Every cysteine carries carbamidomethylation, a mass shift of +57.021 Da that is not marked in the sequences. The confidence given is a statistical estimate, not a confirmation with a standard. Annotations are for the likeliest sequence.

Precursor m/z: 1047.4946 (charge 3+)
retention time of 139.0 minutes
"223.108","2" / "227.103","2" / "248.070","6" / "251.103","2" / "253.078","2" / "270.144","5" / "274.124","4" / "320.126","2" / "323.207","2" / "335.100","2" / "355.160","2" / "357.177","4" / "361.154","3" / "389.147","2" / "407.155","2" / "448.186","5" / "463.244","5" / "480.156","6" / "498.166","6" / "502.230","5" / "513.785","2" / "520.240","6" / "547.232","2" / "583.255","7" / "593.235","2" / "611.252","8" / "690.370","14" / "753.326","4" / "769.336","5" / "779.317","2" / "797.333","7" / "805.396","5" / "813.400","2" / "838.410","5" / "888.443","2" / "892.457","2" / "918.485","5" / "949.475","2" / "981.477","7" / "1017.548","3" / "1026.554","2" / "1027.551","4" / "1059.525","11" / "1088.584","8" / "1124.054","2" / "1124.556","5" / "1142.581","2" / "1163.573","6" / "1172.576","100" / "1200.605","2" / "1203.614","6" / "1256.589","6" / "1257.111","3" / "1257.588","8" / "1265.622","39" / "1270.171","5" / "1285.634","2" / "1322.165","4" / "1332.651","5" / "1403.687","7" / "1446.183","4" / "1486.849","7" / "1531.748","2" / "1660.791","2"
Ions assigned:
ion	m/z
y(3) +CKR	463.244
y(5) +QV	690.370
y(6) +D	805.396
y(7) +L	918.485
y(8) +V	1017.548
y(9) +A	1088.584
y(10) +D	1203.614
y(11) +E	1332.651
y(12) +A	1403.687
y(13) +Q	1531.748
y(14) +E	1660.791
y(17)++ +STL	981.477
y(19)++ +GV	1059.525
y(20)++ +E	1124.054
y(21)++ +P	1172.576
y(22)++ +W	1265.622
y(23)++ +I	1322.165
b(2) +YS	251.103
b(4) +SC	498.166
b(5) +I	611.252
b(6) +W	797.333
y(21)-H2O++	1163.573
y(22)-H2O++	1256.589
y(22)-NH3++	1257.111
b(3)-H2O	320.126
b(4)-H2O	480.156
b(5)-H2O	593.235
b(6)-H2O	779.317
a(2)	223.108
a(5)	583.255
a(6)	769.336
int PE	227.103
int SC	248.070
int SSC	335.100
int LDQ	357.177
int SCI	361.154
int SSCI	448.186
int SCIW	547.232
y(20)++ 13C	1124.556
Candidate: YSSCIWPEGVSTLEQAEDAVLDQVCKR - 0.99
Formula: C134H210N36O47S2 | Calculated mass: 3139.4591 Da | Precursor mass error: +0.9 ppm | Explained intensity: 79% | Backbone bonds with an ion: 18 of 26 | Measured neutral mass: 3139.462 Da

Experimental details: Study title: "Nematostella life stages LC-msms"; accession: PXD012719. In terms of species, the sample is from Nematostella vectensis. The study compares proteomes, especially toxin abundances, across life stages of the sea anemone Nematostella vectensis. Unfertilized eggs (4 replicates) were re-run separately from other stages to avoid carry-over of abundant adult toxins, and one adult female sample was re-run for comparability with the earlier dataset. Proteins were cut into peptides with trypsin. Fragmentation: HCD; instrument: Q Exactive.